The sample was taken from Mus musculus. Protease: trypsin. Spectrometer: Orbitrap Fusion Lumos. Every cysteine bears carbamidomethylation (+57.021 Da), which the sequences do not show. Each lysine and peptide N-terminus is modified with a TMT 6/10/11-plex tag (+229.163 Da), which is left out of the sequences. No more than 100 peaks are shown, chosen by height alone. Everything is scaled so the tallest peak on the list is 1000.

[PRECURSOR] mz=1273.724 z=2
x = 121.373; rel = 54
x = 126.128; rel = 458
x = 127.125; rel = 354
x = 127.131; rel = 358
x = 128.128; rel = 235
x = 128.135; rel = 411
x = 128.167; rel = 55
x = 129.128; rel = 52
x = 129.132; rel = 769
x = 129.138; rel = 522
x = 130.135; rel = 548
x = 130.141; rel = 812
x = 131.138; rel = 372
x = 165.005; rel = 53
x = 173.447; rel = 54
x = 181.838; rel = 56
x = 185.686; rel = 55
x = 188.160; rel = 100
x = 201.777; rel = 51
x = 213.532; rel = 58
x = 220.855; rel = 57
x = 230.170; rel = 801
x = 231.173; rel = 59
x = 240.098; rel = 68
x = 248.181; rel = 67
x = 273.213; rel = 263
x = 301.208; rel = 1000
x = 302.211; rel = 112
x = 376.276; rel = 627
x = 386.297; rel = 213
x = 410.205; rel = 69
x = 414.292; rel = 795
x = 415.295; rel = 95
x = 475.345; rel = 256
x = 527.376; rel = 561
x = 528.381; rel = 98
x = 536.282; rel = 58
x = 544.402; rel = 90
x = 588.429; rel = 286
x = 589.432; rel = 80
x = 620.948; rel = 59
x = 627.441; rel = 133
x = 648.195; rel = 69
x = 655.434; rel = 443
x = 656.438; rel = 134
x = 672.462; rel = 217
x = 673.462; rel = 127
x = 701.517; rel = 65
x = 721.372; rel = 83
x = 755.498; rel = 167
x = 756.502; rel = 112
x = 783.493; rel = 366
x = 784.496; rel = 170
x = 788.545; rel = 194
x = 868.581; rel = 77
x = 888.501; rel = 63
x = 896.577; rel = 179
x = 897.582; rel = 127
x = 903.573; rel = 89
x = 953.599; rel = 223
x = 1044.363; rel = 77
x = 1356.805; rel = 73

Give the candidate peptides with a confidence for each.
AILQQLGLNSTCDDSILVK
Conf.: confident, 99%

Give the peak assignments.
reporter = 126.128 | reporter = 127.125 | reporter = 127.131 | reporter = 128.128 | reporter = 128.135 | reporter = 129.128 | reporter = 129.132 | reporter = 129.138 | reporter = 130.135 | reporter = 130.141 | reporter = 131.138 | tag ion = 230.170 | tag ion iso1 = 231.173 | a1 = 273.213 | b1 = 301.208 | b1 iso1 = 302.211 | y1 = 376.276 | a2 = 386.297 | b2 = 414.292 | b2 iso1 = 415.295 | y2 = 475.345 | b3 = 527.376 | b3 iso1 = 528.381 | y3 = 588.429 | y3 iso1 = 589.432 | a4 = 627.441 | b4 = 655.434 | b4 iso1 = 656.438 | y4 = 701.517 | a5 = 755.498 | a5 iso1 = 756.502 | b5 = 783.493 | b5 iso1 = 784.496 | y5 = 788.545 | a6 = 868.581 | b6 = 896.577 | b6 iso1 = 897.582 | y6 = 903.573 | b7 = 953.599